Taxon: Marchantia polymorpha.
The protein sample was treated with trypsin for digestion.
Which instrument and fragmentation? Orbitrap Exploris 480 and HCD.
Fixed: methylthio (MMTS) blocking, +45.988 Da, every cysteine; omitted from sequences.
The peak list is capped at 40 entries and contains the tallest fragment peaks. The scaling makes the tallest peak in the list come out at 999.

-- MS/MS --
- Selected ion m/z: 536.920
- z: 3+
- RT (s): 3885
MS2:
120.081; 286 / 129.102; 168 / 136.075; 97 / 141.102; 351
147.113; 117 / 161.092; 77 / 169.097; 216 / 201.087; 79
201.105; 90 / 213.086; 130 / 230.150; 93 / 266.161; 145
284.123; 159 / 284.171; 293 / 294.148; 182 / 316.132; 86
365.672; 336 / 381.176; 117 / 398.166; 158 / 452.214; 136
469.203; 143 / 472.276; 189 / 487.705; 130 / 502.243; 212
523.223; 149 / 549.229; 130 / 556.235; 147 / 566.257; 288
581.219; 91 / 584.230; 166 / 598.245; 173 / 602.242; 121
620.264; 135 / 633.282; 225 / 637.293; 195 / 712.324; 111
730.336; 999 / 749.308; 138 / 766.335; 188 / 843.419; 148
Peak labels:
129.102 y1-H2O
141.102 a2
147.113 y1
169.097 b2
201.087 internal AE
213.086 internal PD
266.161 y2-H2O
284.123 internal APD
284.171 y2
316.132 internal PMS
365.672 y6(2+)
381.176 b4
398.166 internal PDAN
452.214 b5
469.203 internal PDANA
502.243 y4
549.229 b6-NH3
566.257 b6
584.230 internal PMSMH
598.245 internal PDANAE
620.264 b7-NH3
633.282 y5
637.293 b7
712.324 y6-H2O
730.336 y6
749.308 b8-NH3
766.335 b8
843.419 y7
ID: PAPDANAELPMSMHK
Assignment confidence: 0.99
Mods: none; Molecular formula: C68H109N19O22S2; Monoisotopic mass: 1607.7436 Da; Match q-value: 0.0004; Peptide ends: one end was not made by the enzyme; Order not shown by the fragments: P1-A2, P3-D4, S12-M13